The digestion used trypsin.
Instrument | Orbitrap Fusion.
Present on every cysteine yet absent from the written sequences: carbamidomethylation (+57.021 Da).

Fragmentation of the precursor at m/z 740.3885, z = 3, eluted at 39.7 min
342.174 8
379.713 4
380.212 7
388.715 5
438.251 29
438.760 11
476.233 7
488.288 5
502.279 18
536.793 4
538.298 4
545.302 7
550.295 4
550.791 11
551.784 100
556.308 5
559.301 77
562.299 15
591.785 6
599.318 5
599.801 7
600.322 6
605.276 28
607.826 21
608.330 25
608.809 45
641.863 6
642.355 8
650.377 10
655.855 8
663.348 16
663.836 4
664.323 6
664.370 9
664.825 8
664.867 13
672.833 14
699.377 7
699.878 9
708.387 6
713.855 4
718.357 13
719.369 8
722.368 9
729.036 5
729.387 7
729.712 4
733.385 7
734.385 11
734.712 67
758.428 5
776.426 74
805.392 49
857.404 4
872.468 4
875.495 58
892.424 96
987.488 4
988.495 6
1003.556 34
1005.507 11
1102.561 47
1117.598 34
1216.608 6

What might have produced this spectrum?
KGYNVTIVQNPLSSLEDDVK, confident

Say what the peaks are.
y4 476.233
y5 +E 605.276
y6 +L 718.357
y7 +S 805.392
y8 +S 892.424
y9 +L 1005.507
y10 +P 1102.561
y10^2 551.784
y11 +N 1216.608
y11^2 608.809
y12^2 +Q 672.833
y13^2 +V 722.368
b5 562.299
b6 +T 663.348
b7 +I 776.426
b7^2 388.715
b8 +V 875.495
b8^2 438.251
b9 +Q 1003.556
b9^2 502.279
b10 +N 1117.598
b10^2 559.301
b11^2 +P 607.826
b12^2 +L 664.370
b16^2 872.468
b18^2 +DD 987.488
y11-H2O^2 599.801
y12-NH3^2 664.323
y13-NH3^2 713.855
b7-H2O^2 379.713
b10-H2O^2 550.295
b10-NH3^2 550.791
b11-NH3^2 599.318
b12-NH3^2 655.855
b13-NH3^2 699.377
p-H2O^3 734.385
p-NH3^3 734.712
internal-VQN 342.174
b11^2 M+1 608.330
y12-NH3^2 M+1 664.825
b12^2 M+1 664.867
b13-NH3^2 M+1 699.878

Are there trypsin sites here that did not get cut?
Cleavage was missed after K1, for a total of 1.

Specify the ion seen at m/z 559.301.
At m/z 559.301 the ion is b10^2, which denotes the first 10 residues (KGYNVTIVQN), charge 2+.